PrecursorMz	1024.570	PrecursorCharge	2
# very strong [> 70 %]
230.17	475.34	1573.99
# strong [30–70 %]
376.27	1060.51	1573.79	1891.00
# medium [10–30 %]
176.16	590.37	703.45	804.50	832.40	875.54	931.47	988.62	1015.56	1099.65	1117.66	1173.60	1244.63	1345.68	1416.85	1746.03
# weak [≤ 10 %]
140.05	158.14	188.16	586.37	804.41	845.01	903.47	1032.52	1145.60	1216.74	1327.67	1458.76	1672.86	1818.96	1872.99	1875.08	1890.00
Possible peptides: {"(+42.01)-MEGDK(+229.16)VEIATLDVK(+229.16)": "99%"}
Modifications: acetylation on the N-terminus, a TMT 6/10/11-plex tag on K5 and a TMT 6/10/11-plex tag on K14; Calculated monoisotopic mass: 2047.1277 Da; Explained intensity: 86%; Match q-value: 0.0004; Order not shown by the fragments: none
Labelled peaks:
ion	m/z
y1	376.27
y2	475.34
y3	590.37
y4	703.45
y5	804.50
y6	875.54
y7	988.62
y8	1117.66
y9	1216.74
y10	1573.99
y11(2+)	845.01
y12	1746.03
y13	1875.08
b5	832.40
b6	931.47
b7	1060.51
b8	1173.60
b9	1244.63
b10	1345.68
b11	1458.76
b12	1573.79
b13	1672.86
y8-18	1099.65
b10-18	1327.67
a5	804.41
a6	903.47
a7	1032.52
a8	1145.60
precursor-18(2+)	1015.56
internal-K(+229.16)VE	586.37
intact tag	230.17

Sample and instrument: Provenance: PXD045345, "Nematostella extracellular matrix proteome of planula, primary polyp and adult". Organism: Nematostella vectensis. Cleavage enzyme: trypsin. MS used: Q Exactive.